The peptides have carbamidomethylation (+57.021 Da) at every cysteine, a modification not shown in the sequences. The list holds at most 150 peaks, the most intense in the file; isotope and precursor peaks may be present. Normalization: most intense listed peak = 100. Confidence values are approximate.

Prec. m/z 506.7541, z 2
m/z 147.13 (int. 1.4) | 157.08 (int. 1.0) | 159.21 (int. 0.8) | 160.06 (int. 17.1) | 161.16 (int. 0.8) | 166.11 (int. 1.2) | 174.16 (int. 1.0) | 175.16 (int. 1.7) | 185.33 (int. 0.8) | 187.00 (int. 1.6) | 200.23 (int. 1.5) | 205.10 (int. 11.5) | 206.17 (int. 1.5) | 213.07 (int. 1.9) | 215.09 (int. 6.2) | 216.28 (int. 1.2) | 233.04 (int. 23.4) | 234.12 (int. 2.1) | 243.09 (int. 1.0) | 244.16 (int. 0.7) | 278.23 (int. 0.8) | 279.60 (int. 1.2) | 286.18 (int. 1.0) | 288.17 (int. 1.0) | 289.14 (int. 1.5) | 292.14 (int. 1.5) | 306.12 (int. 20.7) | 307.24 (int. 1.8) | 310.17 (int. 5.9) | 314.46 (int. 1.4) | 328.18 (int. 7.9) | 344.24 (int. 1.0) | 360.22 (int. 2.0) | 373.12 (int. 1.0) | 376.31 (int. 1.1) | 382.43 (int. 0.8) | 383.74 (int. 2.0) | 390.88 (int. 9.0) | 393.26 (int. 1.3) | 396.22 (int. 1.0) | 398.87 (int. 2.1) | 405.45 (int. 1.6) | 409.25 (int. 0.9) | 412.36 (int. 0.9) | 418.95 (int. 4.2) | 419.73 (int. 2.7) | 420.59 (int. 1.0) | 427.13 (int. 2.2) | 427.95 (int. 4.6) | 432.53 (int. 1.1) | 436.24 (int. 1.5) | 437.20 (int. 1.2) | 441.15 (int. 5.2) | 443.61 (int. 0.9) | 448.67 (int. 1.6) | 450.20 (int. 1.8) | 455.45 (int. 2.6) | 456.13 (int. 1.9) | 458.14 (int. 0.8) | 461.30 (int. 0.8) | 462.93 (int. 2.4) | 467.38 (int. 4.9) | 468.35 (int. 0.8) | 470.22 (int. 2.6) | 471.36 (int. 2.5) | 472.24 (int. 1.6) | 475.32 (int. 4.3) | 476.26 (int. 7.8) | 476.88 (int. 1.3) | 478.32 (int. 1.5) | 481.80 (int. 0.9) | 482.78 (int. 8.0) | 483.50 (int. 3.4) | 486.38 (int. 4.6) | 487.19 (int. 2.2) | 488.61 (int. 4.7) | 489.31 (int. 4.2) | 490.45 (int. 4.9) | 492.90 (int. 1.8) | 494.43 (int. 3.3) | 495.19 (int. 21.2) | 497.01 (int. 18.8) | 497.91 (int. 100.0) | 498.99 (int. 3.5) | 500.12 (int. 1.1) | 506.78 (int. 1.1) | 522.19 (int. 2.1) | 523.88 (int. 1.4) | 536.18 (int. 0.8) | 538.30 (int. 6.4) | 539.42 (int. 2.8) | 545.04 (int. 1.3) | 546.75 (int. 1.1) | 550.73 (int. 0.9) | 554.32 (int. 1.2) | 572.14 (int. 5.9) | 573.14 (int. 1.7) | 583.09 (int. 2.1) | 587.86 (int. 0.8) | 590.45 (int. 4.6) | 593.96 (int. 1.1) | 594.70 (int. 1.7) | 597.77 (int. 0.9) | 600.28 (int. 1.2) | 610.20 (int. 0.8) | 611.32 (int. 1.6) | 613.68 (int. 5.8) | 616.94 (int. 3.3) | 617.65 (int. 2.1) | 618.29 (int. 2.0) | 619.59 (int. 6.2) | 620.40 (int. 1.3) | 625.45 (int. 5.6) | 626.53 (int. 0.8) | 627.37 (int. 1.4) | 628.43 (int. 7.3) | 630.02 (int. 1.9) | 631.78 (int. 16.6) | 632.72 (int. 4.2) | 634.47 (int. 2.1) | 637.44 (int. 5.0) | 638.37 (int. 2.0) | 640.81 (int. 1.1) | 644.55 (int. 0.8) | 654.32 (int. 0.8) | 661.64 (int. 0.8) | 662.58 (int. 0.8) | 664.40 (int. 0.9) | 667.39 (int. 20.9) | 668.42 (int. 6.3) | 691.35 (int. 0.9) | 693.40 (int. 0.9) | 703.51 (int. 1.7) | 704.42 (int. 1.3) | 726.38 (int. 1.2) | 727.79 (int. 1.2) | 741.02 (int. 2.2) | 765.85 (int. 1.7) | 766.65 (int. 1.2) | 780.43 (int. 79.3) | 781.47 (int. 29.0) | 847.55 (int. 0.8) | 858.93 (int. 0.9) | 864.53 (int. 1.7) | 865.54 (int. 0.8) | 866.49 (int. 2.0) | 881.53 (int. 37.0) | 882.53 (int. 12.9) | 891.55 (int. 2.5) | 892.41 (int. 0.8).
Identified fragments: 310.17 y2 +YK, 538.30 y4 +EV, 667.39 y5 +E, 780.43 y6 +L, 390.88 y6^2, 881.53 y7 +T, 233.04 b2 +MT, 475.32 b4 +LE, 215.09 b2-18, 328.18 b3-18, 205.10 a2, 497.91 precursor-18^2, 539.42 y4 isotope, 668.42 y5 isotope, 781.47 y6 isotope, 882.53 y7 isotope
Proposed peptide: MTLEEVYK, near certain
Chemical formula: C45H73N9O15S | Monoisotopic mass: 1011.4947 Da | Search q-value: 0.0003 | Protein: Chaperone protein DNAJ, putative (Tb09.211.3680, Q38DE1) | Location: 156-163 | Taxon: Trypanosoma brucei | Observed mass: 1011.494 Da | Residues whose order the peaks leave open: E5-V6, Y7-K8

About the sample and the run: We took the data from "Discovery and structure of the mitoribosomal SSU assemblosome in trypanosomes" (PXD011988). Sample source (organism): Trypanosoma brucei brucei TREU927. Protease used: trypsin. The spectra were recorded on LTQ Orbitrap Elite. Fragment m/z values are accurate only to about 0.5.